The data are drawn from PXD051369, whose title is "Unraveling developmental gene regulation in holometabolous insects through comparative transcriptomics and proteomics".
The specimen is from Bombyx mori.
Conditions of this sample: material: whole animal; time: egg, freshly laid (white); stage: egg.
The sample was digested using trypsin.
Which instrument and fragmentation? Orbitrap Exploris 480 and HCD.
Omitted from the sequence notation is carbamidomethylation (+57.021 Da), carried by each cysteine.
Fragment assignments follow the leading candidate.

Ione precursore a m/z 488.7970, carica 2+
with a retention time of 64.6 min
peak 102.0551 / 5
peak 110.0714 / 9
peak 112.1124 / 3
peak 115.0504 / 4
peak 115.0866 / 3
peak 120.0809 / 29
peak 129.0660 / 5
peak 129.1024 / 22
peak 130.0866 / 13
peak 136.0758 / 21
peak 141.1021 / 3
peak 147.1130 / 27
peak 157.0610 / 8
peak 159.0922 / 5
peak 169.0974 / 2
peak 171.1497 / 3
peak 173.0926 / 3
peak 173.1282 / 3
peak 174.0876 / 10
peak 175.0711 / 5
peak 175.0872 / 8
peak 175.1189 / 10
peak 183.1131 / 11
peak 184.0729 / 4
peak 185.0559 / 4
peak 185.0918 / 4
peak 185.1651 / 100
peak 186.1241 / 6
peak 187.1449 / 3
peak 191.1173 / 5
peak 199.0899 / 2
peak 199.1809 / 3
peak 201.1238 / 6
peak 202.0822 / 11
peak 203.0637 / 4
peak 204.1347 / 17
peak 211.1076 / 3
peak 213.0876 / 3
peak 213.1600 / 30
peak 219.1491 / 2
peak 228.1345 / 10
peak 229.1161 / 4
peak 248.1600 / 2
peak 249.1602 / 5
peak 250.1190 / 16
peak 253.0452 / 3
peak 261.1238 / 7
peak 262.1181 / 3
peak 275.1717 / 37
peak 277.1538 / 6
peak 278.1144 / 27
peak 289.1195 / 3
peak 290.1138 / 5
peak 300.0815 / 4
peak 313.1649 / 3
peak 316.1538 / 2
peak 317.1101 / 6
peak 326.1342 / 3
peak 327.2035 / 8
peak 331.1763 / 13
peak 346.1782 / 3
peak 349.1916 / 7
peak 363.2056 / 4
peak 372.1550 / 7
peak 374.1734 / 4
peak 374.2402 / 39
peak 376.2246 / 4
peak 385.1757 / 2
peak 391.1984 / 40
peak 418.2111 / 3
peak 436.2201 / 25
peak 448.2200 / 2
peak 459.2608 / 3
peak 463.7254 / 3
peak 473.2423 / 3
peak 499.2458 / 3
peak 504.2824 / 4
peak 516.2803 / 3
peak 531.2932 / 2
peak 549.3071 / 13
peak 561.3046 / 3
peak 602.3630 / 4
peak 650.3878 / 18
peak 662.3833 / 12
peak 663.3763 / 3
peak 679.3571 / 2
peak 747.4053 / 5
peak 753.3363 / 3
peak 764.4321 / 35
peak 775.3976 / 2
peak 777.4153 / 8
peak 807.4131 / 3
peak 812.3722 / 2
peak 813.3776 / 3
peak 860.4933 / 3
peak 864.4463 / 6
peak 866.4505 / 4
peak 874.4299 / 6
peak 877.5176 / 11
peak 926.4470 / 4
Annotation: y1 +K 147.1130; y2 +G 204.1347; y3 +A 275.1717; y4 +V 374.2402; y6 +YI 650.3878; y7 +N 764.4321; y8 +L 877.5176; b2 +VL 213.1600; b3 +N 327.2035; y1-H2O 129.1024; y1-NH3 130.0866; y2-H2O 186.1241; y7-NH3 747.4053; y8-NH3 860.4933; b4-NH3 473.2423; a2 185.1651; int. AG 129.0660; int. LN 228.1345; int. YI-CO 249.1602; int. NY-CO 250.1190; int. YI 277.1538; int. NY 278.1144; int. YIV 376.2246; int. LNY 391.1984; int. LNYI 504.2824; imm Y 136.0758
Candidate: VLNYIVAGK, 99%
PTMs: none | Calculated mass: 975.5753 Da | Error: +4.2 ppm | Matched intensity: 57% | Bonds covered: 7 of 8 | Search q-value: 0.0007 | Protein match: Mitochondrial aldehyde dehydrogenase (692889, Q2F5Y9) | Residues: 340-348 | Protein's organism: Bombyx mori | Measured neutral mass: 975.579 Da